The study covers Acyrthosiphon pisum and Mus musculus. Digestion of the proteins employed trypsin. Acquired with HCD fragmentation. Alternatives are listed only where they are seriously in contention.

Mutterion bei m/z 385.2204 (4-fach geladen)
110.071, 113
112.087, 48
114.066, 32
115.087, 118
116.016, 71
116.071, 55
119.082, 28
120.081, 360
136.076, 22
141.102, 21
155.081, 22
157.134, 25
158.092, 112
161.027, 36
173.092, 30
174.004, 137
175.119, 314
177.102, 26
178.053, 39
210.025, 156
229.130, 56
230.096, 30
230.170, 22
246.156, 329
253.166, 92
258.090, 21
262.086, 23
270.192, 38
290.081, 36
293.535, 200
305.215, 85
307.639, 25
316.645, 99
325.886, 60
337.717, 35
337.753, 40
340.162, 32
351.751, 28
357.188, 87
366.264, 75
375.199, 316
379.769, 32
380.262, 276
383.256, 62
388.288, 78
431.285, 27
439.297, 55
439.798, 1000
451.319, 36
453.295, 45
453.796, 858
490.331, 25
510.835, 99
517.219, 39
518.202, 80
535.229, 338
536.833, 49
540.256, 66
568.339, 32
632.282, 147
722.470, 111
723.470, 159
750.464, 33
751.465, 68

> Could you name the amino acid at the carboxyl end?
Arginine, symbol R.

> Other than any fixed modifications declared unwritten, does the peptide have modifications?
Yes. The peptide carries the following: a TMTpro tag on K3 and carbamidomethylation on C7.

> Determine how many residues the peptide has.
Residue count: 10.

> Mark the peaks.
y1	175.119
y2	246.156
y3	375.199
y4	535.229
y5	632.282
y5^2+	316.645
b2	270.192
b3^2+	351.751
b4^2+	380.262
b5^2+	453.796
y1-17	158.092
y2-17	229.130
y3-18	357.188
y4-18	517.219
y4-17	518.202
y5-18^2+	307.639
b2-17	253.166
PC(cam)-28 internal	230.096
PC(cam) internal	258.090
C(cam)E-28 internal	262.086
C(cam)E internal	290.081
K(tmtpro)G internal	490.331
immonium R-17	112.087
immonium F	120.081
intact tag	305.215

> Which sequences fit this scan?
IRK(tmtpro)GFPC(cam)EAR
Assignment confidence: 99%
Alternatives: none found

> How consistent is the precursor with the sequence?
The calculated m/z is 385.2203, so the error is +0.3 ppm.

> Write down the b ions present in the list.
b2, b3, b4 and b5.

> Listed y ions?
y1, y2, y3, y4 and y5.